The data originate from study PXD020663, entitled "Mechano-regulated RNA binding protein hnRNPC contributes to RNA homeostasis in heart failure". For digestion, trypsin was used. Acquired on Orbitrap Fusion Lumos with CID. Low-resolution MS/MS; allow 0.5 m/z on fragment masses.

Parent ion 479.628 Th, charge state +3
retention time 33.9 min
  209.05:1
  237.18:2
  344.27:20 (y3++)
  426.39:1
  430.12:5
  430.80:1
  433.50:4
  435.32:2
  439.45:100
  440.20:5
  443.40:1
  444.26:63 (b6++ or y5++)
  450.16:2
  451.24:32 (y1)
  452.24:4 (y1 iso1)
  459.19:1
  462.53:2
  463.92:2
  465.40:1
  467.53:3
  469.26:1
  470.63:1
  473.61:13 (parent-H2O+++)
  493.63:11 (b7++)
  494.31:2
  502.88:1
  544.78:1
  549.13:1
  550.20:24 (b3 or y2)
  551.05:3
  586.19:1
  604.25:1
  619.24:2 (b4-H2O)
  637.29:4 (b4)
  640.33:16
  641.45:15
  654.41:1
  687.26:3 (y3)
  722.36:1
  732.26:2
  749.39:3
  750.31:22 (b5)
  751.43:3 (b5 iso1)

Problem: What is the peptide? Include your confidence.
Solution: [TMTpro]-STGSIHVK[TMTpro] [secure]

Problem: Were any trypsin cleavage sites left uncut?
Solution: Missed sites: 0.

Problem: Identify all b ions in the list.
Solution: b4, b5 and b7.

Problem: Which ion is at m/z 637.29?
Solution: What appears at m/z 637.29 is b4, namely the first 4 residues (STGS), charge 1+.